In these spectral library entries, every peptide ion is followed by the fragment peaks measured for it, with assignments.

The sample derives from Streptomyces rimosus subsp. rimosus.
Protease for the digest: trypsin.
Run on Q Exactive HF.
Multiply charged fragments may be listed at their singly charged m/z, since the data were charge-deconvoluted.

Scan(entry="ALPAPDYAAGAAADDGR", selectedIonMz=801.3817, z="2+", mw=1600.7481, data=[(129.10,6.9),(136.08,5.4,"immonium Y"),(141.10,14.4,"internal PA-CO"),(157.13,11.7,"a(2)"),(169.10,26.9,"internal PA"),(175.12,18.0,"y(1)"),(185.09,4.9,"internal PD-CO"),(185.13,6.3,"b(2)"),(191.09,5.6),(201.12,9.3),(213.09,11.6,"internal PD"),(229.12,12.1),(232.14,19.5,"y(2)"),(282.18,12.4,"b(3)"),(347.17,9.8,"y(3)"),(358.16,10.5),(372.16,12.7),(376.15,11.2,"internal PDY"),(419.20,4.2),(447.19,11.0,"internal APDY"),(518.23,7.3,"internal PDYAA"),(533.23,4.7,"y(5)"),(544.24,4.4,"internal PAPDY"),(604.27,11.1,"y(6)"),(675.32,6.6,"y(7)"),(709.32,7.4,"y(15)++"),(732.33,29.8,"y(8)"),(784.40,5.3),(803.36,38.7,"y(9)"),(813.38,5.9),(874.40,22.8,"y(10)"),(999.45,5.6),(1037.47,19.6,"y(11)"),(1131.48,11.7),(1152.50,12.6,"y(12)"),(1249.55,100.0,"y(13)"),(1292.71,4.8),(1320.59,7.6,"y(14)"),(1417.64,13.4,"y(15)"),(1536.81,9.6)])
Reliability: 0.99

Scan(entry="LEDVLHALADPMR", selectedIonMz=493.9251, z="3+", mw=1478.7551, data=[(102.06,19.7,"immonium E"),(110.07,83.3,"immonium H"),(115.09,9.9),(120.08,39.3),(129.10,16.0),(136.08,24.0),(141.10,16.5),(158.09,12.7,"y(1)-NH3"),(169.10,22.1),(169.13,16.2),(175.12,55.0,"y(1)"),(185.17,13.1),(191.08,10.9),(197.13,38.8),(209.10,10.2,"internal HA"),(215.10,9.6,"internal DV"),(215.14,39.5,"a(2)"),(217.13,10.4),(243.13,15.4,"b(2)"),(245.08,9.3,"internal ED"),(251.15,11.7,"internal LH"),(288.20,26.1),(326.17,21.2),(329.19,9.7),(386.19,9.4,"y(3)-NH3"),(403.21,100.0,"y(3)"),(466.26,25.3),(476.19,14.5),(504.28,9.8),(508.25,9.1),(583.80,9.8),(589.27,11.2,"y(5)"),(617.36,13.0),(629.32,11.7),(645.35,15.6),(702.36,20.4,"y(6)"),(773.40,40.7,"y(7)"),(775.39,9.1),(889.43,57.6),(910.46,45.2,"y(8)")])
Reliability: 0.99

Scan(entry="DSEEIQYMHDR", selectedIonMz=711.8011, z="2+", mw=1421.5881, data=[(102.06,22.9,"immonium E"),(110.07,10.5,"immonium H"),(129.10,20.2),(147.11,18.0),(169.13,22.0),(175.07,17.9,"a(2)"),(175.12,60.0,"y(1)"),(185.06,14.7,"b(2)-H2O"),(203.07,19.0,"b(2)"),(216.10,9.0),(217.14,18.5),(241.08,9.3,"internal EE-H2O"),(259.09,27.8,"internal EE"),(268.17,10.2),(271.14,9.5),(290.15,15.0,"y(2)"),(294.18,43.9),(314.10,47.7,"b(3)-H2O"),(332.11,24.4,"b(3)"),(346.12,9.0,"internal SEE"),(347.14,12.4),(365.22,24.6),(367.23,20.0),(400.17,15.9),(418.17,24.8),(427.21,27.3,"y(3)"),(443.14,12.1,"b(4)-H2O"),(461.15,35.9,"b(4)"),(537.25,9.4,"y(8)-H2O++"),(547.24,11.0),(558.25,33.8,"y(4)"),(647.39,56.3),(694.44,14.7),(721.31,73.6,"y(5)"),(832.34,33.2,"y(6)-NH3"),(849.37,100.0,"y(6)"),(876.48,9.3),(962.45,57.7,"y(7)"),(1091.50,31.0,"y(8)"),(1176.58,17.7)])
Reliability: 0.99

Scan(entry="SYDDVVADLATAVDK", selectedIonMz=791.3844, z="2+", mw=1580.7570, data=[(110.07,11.1),(120.08,12.1),(129.10,11.7,"y(1)-H2O"),(136.08,41.6,"immonium Y"),(147.11,11.8,"y(1)"),(173.13,31.5),(175.12,16.7),(183.15,14.3),(201.12,34.3),(223.11,100.0,"a(2)"),(242.15,12.9),(249.16,9.3),(251.10,39.0,"b(2)"),(262.14,19.6,"y(2)"),(277.15,17.0),(330.13,11.3,"internal DDV"),(361.21,10.1,"y(3)"),(366.13,18.2,"b(3)"),(394.13,9.9,"internal YDD"),(432.25,17.5,"y(4)"),(454.23,9.9),(481.16,43.8,"b(4)"),(525.27,9.0),(533.29,21.9,"y(5)"),(552.23,13.0,"a(5)"),(562.22,10.6,"b(5)-H2O"),(580.23,15.4,"b(5)"),(604.33,17.7,"y(6)"),(624.34,9.7),(642.35,8.9),(717.42,15.6,"y(7)"),(721.34,11.6),(832.44,19.4,"y(8)"),(903.48,64.8,"y(9)"),(955.45,39.1),(966.51,16.7),(1002.55,68.4,"y(10)"),(1101.61,10.7,"y(11)"),(1193.56,20.3),(1331.67,18.9,"y(13)")])
Reliability: 0.99